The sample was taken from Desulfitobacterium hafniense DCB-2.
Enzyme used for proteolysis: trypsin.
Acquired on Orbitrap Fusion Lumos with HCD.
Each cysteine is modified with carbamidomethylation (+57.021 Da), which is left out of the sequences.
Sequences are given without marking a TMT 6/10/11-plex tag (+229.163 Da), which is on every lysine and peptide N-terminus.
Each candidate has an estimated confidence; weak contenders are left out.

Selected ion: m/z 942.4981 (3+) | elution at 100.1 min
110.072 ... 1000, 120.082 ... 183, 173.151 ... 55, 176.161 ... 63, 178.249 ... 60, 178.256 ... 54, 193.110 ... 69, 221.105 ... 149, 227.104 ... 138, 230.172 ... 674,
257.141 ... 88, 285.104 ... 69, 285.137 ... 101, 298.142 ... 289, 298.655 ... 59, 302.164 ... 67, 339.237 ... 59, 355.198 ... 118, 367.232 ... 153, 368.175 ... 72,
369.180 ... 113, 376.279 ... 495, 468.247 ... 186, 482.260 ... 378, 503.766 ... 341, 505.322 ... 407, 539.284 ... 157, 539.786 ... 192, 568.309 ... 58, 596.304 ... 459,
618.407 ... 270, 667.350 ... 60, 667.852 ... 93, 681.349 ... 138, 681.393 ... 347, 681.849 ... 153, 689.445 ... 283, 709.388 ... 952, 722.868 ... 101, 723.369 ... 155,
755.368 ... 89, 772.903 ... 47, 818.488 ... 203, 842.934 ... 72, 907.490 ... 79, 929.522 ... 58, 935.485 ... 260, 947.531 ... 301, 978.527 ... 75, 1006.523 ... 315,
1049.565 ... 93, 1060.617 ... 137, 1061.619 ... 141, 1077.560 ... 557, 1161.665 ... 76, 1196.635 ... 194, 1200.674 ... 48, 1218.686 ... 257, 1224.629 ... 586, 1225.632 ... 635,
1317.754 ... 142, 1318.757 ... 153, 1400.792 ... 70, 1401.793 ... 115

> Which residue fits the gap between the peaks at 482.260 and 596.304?
The two peaks differ by 114.044; this matches asparagine (N), residue mass 114.043.

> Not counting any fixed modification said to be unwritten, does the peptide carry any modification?
Yes, it has oxidation on M11.

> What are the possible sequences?
HDNLPEAAFHM(+15.99)VGTIEEAIEK
Match confidence: firm, 99%

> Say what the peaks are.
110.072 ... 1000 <imm. H>, 120.082 ... 183 <imm. F>, 173.151 ... 55 <?>, 176.161 ... 63 <?>, 178.249 ... 60 <?>, 178.256 ... 54 <?>, 193.110 ... 69 <?>, 221.105 ... 149 <?>, 227.104 ... 138 <int PE>, 230.172 ... 674 <tag ion>,
257.141 ... 88 <int FH-CO>, 285.104 ... 69 <int HM(+15.99)>, 285.137 ... 101 <int FH>, 298.142 ... 289 <int PEA>, 298.655 ... 59 <b3^2>, 302.164 ... 67 <?>, 339.237 ... 59 <a1>, 355.198 ... 118 <b4^2>, 367.232 ... 153 <b1>, 368.175 ... 72 <?>,
369.180 ... 113 <int PEAA>, 376.279 ... 495 <y1>, 468.247 ... 186 <b6^2>, 482.260 ... 378 <b2>, 503.766 ... 341 <b7^2>, 505.322 ... 407 <y2>, 539.284 ... 157 <b8^2>, 539.786 ... 192 <b8^2 13C>, 568.309 ... 58 <a3>, 596.304 ... 459 <b3>,
618.407 ... 270 <y3>, 667.350 ... 60 <?>, 667.852 ... 93 <?>, 681.349 ... 138 <b10^2>, 681.393 ... 347 <a4>, 681.849 ... 153 <b10^2 13C>, 689.445 ... 283 <y4>, 709.388 ... 952 <b4>, 722.868 ... 101 <?>, 723.369 ... 155 <?>,
755.368 ... 89 <?>, 772.903 ... 47 <?>, 818.488 ... 203 <y5>, 842.934 ... 72 <?>, 907.490 ... 79 <a6>, 929.522 ... 58 <y6-H2O>, 935.485 ... 260 <b6>, 947.531 ... 301 <y6>, 978.527 ... 75 <a7>, 1006.523 ... 315 <b7>,
1049.565 ... 93 <a8>, 1060.617 ... 137 <y7>, 1061.619 ... 141 <y7 13C>, 1077.560 ... 557 <b8>, 1161.665 ... 76 <y8>, 1196.635 ... 194 <a9>, 1200.674 ... 48 <y9-H2O>, 1218.686 ... 257 <y9>, 1224.629 ... 586 <b9>, 1225.632 ... 635 <b9 13C>,
1317.754 ... 142 <y10>, 1318.757 ... 153 <y10 13C>, 1400.792 ... 70 <y11-CH4SO>, 1401.793 ... 115 <y11-CH4SO 13C>

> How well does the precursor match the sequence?
The m/z calculates to 942.4897, so the error is +9.0 ppm.